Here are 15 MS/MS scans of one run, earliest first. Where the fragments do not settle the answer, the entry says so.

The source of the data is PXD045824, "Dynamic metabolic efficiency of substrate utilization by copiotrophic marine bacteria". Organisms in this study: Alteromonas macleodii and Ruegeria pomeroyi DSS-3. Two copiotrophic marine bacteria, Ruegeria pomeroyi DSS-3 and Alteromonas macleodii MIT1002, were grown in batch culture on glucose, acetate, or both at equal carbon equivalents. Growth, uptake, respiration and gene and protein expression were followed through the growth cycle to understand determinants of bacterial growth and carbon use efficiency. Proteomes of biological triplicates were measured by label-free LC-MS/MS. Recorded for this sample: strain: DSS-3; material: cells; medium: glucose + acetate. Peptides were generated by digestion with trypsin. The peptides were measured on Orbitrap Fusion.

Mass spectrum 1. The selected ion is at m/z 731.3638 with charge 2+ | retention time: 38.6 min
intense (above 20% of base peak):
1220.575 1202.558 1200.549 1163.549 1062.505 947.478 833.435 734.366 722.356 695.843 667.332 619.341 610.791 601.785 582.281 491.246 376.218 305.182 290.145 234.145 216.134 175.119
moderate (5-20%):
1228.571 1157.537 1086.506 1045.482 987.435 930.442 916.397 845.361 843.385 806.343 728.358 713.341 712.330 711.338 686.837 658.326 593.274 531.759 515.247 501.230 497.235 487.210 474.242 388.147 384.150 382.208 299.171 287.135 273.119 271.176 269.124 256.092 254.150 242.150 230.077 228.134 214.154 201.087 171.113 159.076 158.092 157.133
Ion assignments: 159.08 int GT; 171.11 int GI; 214.15 a3+; 216.13 y2-H2O+; 228.13 int GIG; 230.08 int DN; 234.15 y2+; 242.15 b3+; 271.18 a4+; 299.17 b4+; 305.18 y3+; 376.22 y4+; 382.21 b5-H2O+; 388.15 int GTDN; 474.24 y9++; 491.25 y5+; 497.24 b6-H2O+; 515.25 b6+; 531.76 y10++; 582.28 y11++; 601.79 y12-H2O++; 610.79 y12++; 619.34 y6+; 658.33 y13-H2O++; 667.33 y13++; 686.84 y14-H2O++; 695.84 y14++; 722.36 p-H2O++; 728.36 b8+; 734.37 y7+; 833.44 y8+; 843.39 b9+; 947.48 y9+; 1045.48 y10-NH3+; 1062.51 y10+; 1086.51 b11+; 1157.54 b12+; 1163.55 y11+; 1202.56 y12-H2O+; 1220.58 y12+; 1228.57 b13+
Peptide call: AGIGTDNVDKDAASK
P(correct): 99%
Other contenders: n/a

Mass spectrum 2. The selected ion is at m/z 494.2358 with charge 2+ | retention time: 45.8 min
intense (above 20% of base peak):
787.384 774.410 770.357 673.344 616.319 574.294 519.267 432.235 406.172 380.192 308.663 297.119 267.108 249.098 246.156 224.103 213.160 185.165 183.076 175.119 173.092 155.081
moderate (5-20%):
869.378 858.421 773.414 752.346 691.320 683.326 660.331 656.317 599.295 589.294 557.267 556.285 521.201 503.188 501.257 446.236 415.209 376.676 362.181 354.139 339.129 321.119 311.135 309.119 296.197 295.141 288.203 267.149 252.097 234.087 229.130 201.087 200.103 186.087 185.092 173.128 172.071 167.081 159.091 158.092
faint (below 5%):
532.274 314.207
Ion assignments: 155.08 int GP; 158.09 y1-NH3+; 159.09 Imm-W; 167.08 int PS-H2O; 172.07 int NG; 173.09 a2+; 175.12 y1+; 183.08 b2-H2O+; 185.09 int PS; 186.09 int AN; 201.09 b2+; 229.13 y2-NH3+; 246.16 y2+; 297.12 b3-H2O+; 308.66 y5++; 354.14 b4-H2O+; 415.21 y3-NH3+; 432.24 y3+; 501.26 y4-H2O+; 519.27 y4+; 599.30 y5-NH3+; 616.32 y5+; 656.32 y6-NH3+; 673.34 y6+; 770.36 y7-NH3+; 787.38 y7+; 858.42 y8+
Peptide call: EANGPSWAR
P(correct): 99%
Other contenders: n/a
Looks chimeric with: IVIAGPSGSGK, 2+, precursor 493.29. Ions: 213.16 b2+; 532.27 y6+; 589.29 y7+; 660.33 y8+; 773.41 y9+

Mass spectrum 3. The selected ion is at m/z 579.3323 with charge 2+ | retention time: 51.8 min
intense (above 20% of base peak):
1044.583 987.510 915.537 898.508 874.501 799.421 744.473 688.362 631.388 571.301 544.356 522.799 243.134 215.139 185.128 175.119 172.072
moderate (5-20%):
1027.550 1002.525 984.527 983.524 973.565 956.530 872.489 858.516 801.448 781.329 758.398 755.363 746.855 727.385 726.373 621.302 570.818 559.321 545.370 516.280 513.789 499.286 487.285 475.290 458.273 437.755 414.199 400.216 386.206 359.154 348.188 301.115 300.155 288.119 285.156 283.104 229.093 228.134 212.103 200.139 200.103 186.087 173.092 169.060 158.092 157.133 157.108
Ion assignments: 157.11 y1-H2O+; 157.13 int AL-CO; 158.09 y1-NH3+; 172.07 int GN; 175.12 y1+; 185.13 int AL; 200.14 int NL-CO; 215.14 a2+; 228.13 int NL; 243.13 b2+; 283.10 int EGN-H2O; 285.16 int GNL; 300.16 b3+; 301.12 int EGN; 386.21 a4+; 414.20 b4+; 458.27 y9++; 513.79 y10-H2O++; 522.80 y10++; 544.36 y5+; 570.82 p-NH3++; 631.39 y6+; 744.47 y7+; 858.52 y8+; 898.51 y9-NH3+; 915.54 y9+; 1027.55 y10-NH3+; 1044.58 y10+
Peptide call: IEGNLSGALKR
P(correct): 90%
Other contenders: n/a

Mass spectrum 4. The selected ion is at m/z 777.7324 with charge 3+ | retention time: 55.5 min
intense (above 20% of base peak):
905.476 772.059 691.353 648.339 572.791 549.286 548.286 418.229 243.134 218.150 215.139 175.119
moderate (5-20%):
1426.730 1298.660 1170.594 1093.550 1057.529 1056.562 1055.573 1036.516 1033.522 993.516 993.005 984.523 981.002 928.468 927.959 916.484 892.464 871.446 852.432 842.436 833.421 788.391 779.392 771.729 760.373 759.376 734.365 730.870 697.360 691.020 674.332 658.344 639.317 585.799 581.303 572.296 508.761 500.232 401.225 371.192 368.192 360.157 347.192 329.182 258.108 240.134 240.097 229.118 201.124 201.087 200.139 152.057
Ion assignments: 175.12 y1+; 508.76 y9-NH3++; 572.30 y10-H2O++; 572.79 y10-NH3++; 581.30 y10++; 674.33 y6-H2O+; 771.73 p-H2O+++; 772.06 p-NH3+++; 1033.52 y9+; 1055.57 b11+; 1170.59 b12+; 1298.66 b13+
Peptide call: VDGQTSLAALVDQLVEAYDAPR
P(correct): 60%
Other contenders: n/a

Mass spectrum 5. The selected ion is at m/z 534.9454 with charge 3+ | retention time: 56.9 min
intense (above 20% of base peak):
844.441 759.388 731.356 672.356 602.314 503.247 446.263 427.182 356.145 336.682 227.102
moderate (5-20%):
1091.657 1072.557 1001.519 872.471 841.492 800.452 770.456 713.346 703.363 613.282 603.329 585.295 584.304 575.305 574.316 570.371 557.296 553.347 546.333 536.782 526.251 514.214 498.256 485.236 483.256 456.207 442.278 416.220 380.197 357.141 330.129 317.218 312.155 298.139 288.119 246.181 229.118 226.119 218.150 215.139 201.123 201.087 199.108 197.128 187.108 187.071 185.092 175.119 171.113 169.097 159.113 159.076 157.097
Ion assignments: 157.10 int SP-CO; 159.08 int TG; 159.11 y3++; 169.10 int SV-H2O; 171.11 int AV; 185.09 int SP; 187.07 int GE; 187.11 int SV; 199.11 int PE-CO; 201.09 int EA; 201.12 int LS; 227.10 int PE; 229.12 int VE; 246.18 y2+; 288.12 int TGE; 317.22 y3+; 330.13 int EEA; 336.68 y6++; 356.15 int PEE; 380.20 y7++; 427.18 int PEEA; 446.26 y4+; 485.24 b5-H2O+; 503.25 b5+; 526.25 int PEEAV; 557.30 y5-H2O+; 574.32 a6+; 575.31 y5+; 584.30 b6-H2O+; 602.31 b6+; 672.36 y6+; 703.36 a7+; 713.35 b7-H2O+; 731.36 b7+; 759.39 y7+; 844.44 b8+; 872.47 y8+; 1001.52 y9+
Peptide call: KTGESVELSPEEAVK
P(correct): 99%
Other contenders: n/a

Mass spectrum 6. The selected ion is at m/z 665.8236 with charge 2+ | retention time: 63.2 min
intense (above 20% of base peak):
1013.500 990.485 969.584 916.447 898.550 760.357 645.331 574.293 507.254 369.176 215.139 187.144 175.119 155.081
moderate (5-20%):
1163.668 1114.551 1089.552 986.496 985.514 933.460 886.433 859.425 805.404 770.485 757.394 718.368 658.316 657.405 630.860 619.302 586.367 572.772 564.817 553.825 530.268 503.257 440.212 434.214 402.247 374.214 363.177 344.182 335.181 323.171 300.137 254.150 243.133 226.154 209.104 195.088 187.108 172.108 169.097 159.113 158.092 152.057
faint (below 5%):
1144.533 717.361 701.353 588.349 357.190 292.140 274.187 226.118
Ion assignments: 155.08 int PG; 158.09 y1-NH3+; 159.11 a2+; 169.10 b2-H2O+; 175.12 y1+; 187.11 b2+; 254.15 int PGV; 300.14 b3-H2O+; 323.17 y6++; 357.19 y3-NH3+; 369.18 int PGVD; 374.21 y3+; 440.21 int PGVDA; 503.26 y4+; 507.25 y10++; 572.77 y11++; 574.29 y5+; 645.33 y6+; 760.36 y7+; 859.43 y8+; 916.45 y9+; 1013.50 y10+; 1144.53 y11+
Peptide call: VSMPGVDAAEAQR
P(correct): 99%
Other contenders: n/a
Looks chimeric with: APGHAQLAALGVAR, 2+, precursor 666.38. Ions: 226.12 b3+; 363.18 b4+; 402.25 y4+; 434.21 b5+; 586.37 y6+; 657.41 y7+; 770.49 y8+; 898.55 y9+; 969.58 y10+; 1163.67 y12+

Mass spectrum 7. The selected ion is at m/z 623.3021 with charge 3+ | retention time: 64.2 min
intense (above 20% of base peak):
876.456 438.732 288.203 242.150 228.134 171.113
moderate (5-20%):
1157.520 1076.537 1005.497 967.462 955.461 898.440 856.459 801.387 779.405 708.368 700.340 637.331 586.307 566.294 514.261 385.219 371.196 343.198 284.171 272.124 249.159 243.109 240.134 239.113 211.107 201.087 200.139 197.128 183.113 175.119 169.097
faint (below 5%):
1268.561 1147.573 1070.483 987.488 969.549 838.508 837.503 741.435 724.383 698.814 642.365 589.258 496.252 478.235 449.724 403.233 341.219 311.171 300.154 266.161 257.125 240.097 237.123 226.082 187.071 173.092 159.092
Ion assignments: 159.09 Imm-W; 200.14 a2+; 211.11 b2-NH3+; 228.13 b2+; 266.16 y2-H2O+; 284.17 y2+; 341.22 b3+; 385.22 y3+; 449.72 y7++; 478.24 y8++; 496.25 y4-H2O+; 514.26 y4+; 566.29 b5-NH3+; 698.81 y12-NH3++; 700.34 y5+; 801.39 y6+; 898.44 y7+; 955.46 y8+; 1070.48 y9+; 1157.52 y10+; 1268.56 y11-NH3+
Peptide call: LNLNQQSDGPTWETHK
P(correct): 99%
Other contenders: n/a
Looks chimeric with: VAAEPAAAYDLR, 2+, precursor 623.82. Ions: 171.11 b2+; 175.12 y1+; 242.15 b3+; 288.20 y2+; 637.33 y5+; 708.37 y6+; 779.41 y7+; 876.46 y8+; 1005.50 y9+; 1076.54 y10+; 1147.57 y11+

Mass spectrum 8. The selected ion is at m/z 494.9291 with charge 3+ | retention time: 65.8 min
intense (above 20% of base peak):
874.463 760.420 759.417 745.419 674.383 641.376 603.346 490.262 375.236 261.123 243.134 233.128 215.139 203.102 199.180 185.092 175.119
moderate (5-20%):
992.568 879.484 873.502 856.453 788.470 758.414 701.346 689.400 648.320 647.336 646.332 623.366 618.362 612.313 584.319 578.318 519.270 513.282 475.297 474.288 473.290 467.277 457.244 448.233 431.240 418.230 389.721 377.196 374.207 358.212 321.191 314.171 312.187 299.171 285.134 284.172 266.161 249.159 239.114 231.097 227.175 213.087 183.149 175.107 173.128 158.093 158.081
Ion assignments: 203.10 a2+; 213.09 b2-H2O+; 231.10 b2+; 266.16 y2-H2O+; 284.17 y2+; 321.19 y5++; 389.72 y6++; 418.23 y10+++; 431.24 y3+; 578.32 y9++; 641.38 y5+; 879.48 y7+; 992.57 y8+
Peptide call: ETPYLTHPIFHK
P(correct): 90%
Other contenders: n/a
Looks chimeric with: GKISEADMEAAMAR, 3+, precursor 493.90. Ions: 175.12 y1+; 377.20 y3+; 448.23 y4+; 519.27 y5+; 701.35 b7+

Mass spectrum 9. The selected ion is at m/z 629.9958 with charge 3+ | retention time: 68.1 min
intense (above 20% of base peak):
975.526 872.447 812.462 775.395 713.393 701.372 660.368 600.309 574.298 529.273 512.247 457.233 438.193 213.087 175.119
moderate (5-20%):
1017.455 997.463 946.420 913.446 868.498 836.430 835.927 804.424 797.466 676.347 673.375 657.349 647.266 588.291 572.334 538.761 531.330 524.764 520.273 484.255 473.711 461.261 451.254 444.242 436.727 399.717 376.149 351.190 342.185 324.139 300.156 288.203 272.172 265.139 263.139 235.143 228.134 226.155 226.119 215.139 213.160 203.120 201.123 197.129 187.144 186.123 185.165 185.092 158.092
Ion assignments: 158.09 y1-NH3+; 175.12 y1+; 185.09 int PD-CO; 185.17 int VL-CO; 213.09 int PD; 213.16 int VL; 226.12 int PQ; 235.14 int YV-CO; 263.14 int YV; 265.14 y4++; 342.19 b5-H2O++; 351.19 b5++; 376.15 int PDY; 399.72 b6++; 457.23 b7++; 512.25 y4-NH3+; 529.27 y4+; 538.76 b8++; 572.33 b4+; 588.29 b9++; 600.31 y5+; 673.38 a5+; 701.37 b5+; 713.39 y6+; 812.46 y7+; 913.45 b7+; 975.53 y8+
Peptide call: RTWKEPDYVLAPQER
P(correct): 99%
Other contenders: n/a

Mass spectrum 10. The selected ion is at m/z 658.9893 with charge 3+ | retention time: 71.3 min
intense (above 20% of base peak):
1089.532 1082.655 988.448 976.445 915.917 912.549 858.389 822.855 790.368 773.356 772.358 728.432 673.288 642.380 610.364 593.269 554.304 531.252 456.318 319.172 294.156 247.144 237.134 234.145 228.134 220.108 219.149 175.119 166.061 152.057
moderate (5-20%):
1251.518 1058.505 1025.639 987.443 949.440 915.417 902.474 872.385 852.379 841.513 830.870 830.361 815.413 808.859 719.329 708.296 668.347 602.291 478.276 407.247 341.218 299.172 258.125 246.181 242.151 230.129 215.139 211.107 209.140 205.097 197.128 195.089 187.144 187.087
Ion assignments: 175.12 y1+; 219.15 a2+; 247.14 b2+; 593.27 y5+; 708.30 y6+; 1251.52 y11+
Peptide call: FVVLHKELDADDGEMTR
P(correct): 90%
Other contenders: n/a
Looks chimeric with: VHGLAIANSPLVK, 2+, precursor 659.90. Ions: 237.13 b2+; 246.18 y2+; 294.16 b3+; 456.32 y4+; 478.28 b5+; 728.43 y7+; 841.51 y8+; 912.55 y9+; 1025.64 y10+; 1082.66 y11+

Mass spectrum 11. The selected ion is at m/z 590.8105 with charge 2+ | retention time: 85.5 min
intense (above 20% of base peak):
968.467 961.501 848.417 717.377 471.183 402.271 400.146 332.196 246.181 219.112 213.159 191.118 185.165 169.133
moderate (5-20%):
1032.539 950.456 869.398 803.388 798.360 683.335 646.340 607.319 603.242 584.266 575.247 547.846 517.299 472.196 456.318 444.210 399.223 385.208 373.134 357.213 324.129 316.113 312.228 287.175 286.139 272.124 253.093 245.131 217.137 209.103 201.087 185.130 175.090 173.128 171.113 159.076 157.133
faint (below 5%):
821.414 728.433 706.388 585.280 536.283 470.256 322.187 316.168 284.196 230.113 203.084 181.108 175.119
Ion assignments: 185.17 a2+; 213.16 b2+; 284.20 int VIA; 286.14 int VAD; 312.23 b3+; 322.19 int IAH; 324.13 int AHD; 385.21 int VVAD; 399.22 int ADVI; 400.15 y3+; 471.18 y4+; 584.27 y5+; 683.34 y6+; 798.36 y7+; 869.40 y8+; 950.46 y9-H2O+; 968.47 y9+
Peptide call: LVVADVIAHDE
P(correct): 90%
Other contenders: n/a
Looks chimeric with: FALMAEDGVVK, 2+, precursor 590.31. Ions: 219.11 b2+; 246.18 y2+; 332.20 b3+; 402.27 y4+; 517.30 y5+; 646.34 y6+; 717.38 y7+; 848.42 y8+; 961.50 y9+; 1032.54 y10+

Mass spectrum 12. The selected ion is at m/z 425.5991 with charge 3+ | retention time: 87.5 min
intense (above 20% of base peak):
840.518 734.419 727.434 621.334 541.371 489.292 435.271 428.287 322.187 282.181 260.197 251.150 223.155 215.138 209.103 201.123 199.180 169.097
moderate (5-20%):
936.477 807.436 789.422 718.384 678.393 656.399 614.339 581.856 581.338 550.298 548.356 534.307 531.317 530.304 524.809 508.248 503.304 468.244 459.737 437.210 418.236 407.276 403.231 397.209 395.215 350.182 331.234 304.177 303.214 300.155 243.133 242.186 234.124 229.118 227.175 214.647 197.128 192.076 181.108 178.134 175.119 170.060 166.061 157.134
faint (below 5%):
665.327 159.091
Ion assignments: 199.18 a2+; 214.65 y4++; 227.18 b2+; 242.19 y2-H2O+; 260.20 y2+; 282.18 int IPA; 300.16 int IAD; 322.19 int LAH; 331.23 y3+; 397.21 int ADIP; 407.28 a4+; 428.29 y4+; 435.27 b4+; 489.29 y9++; 524.81 y10++; 541.37 y5+; 548.36 b5+; 656.40 y6+; 727.43 y7+; 734.42 b7+; 840.52 y8+
Peptide call: ILAHIADIPALK
P(correct): 99%
Other contenders: n/a

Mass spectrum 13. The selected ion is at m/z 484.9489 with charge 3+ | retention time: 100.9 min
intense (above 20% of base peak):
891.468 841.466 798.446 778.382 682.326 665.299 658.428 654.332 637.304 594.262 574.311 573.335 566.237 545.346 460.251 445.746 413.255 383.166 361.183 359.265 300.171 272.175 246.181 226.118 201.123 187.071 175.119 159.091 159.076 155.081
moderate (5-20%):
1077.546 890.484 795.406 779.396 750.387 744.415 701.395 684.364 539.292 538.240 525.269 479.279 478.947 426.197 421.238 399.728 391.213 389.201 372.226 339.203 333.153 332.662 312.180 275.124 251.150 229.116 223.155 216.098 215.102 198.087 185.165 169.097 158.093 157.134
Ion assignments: 159.09 Imm-W; 216.10 a2+; 246.18 y2+; 332.66 b6-H2O++; 333.15 b6-NH3++; 359.27 y3+; 383.17 b3-NH3+; 389.20 b7-H2O++; 413.26 int ILW; 445.75 b8-H2O++; 478.95 p-H2O+++; 479.28 p-H2O+++ iso1; 545.35 y4+; 594.26 b5-NH3+; 654.33 a6+; 658.43 y5+; 665.30 b6-NH3+; 682.33 b6+; 778.38 b7-NH3+; 795.41 b7+; 890.48 b8-H2O+; 891.47 b8-NH3+; 1077.55 b9-NH3+
Peptide call: QDRPNAILWLVK
P(correct): 90%
Other contenders: n/a
Looks chimeric with: VDLNTLPQIVADR, 3+, precursor 485.27. Ions: 175.12 y1+; 215.10 b2+; 361.18 y3+; 460.25 y4+; 573.34 y5+; 701.40 y6+; 798.45 y7+

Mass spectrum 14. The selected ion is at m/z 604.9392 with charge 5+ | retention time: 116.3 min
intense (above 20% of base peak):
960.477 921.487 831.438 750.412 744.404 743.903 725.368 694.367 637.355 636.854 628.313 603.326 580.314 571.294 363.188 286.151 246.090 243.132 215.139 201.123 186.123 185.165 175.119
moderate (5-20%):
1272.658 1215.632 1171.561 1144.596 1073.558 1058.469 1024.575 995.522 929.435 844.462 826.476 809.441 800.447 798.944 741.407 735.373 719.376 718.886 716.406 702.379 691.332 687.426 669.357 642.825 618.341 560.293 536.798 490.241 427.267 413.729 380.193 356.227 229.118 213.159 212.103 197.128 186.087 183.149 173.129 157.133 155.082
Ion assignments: 175.12 y1+; 215.14 a2+; 243.13 b2+; 413.73 y7++; 536.80 y9++; 580.31 y10++; 618.34 b12++; 636.85 y11++; 637.36 y11++ iso1; 694.37 y12++; 702.38 b14-H2O++; 743.90 y13++; 744.40 y13++ iso1; 800.45 y14++; 809.44 b8-NH3+; 826.48 b8+; 1024.58 b10+
Peptide call: LEGSAIRVPTPNVSLVDLSFVPERPATR
P(correct): 90%
Other contenders: n/a
Looks chimeric with: RFGELLDELAAGKVPVPGPQNGR, 4+, precursor 605.83. Ions: 490.24 b4+; 571.29 y5+; 603.33 b5+; 628.31 y6+; 716.41 b6+; 725.37 y7+; 831.44 b7+; 921.49 y9+; 960.48 b8+; 1073.56 b9+; 1144.60 b10+; 1215.63 b11+; 1272.66 b12+

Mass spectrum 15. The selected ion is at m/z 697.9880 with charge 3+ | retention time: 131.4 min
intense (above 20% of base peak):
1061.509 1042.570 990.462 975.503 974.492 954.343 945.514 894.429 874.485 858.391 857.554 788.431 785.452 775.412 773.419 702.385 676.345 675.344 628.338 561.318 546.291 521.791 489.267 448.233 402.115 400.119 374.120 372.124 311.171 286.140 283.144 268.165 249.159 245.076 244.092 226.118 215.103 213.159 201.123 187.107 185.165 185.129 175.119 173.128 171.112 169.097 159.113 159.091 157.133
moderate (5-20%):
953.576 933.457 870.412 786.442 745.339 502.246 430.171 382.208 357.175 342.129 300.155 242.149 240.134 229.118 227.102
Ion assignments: 159.09 Imm-W; 171.11 a2+; 300.16 a3+; 489.27 y4+; 675.34 y5+; 788.43 y6+; 858.39 b8+; 974.49 y8+; 975.50 y8+ iso1
Peptide call: TPENSTLDEMDALWNEVK
P(correct): 90%
Other contenders: n/a
Looks chimeric with: SVSMADLIVLAGC[+57.0215]AGVEQAAK, 3+, precursor 697.36. Ions: 187.11 b2+; 546.29 y5+; 773.42 y8+; 990.46 y10+; 1061.51 y11+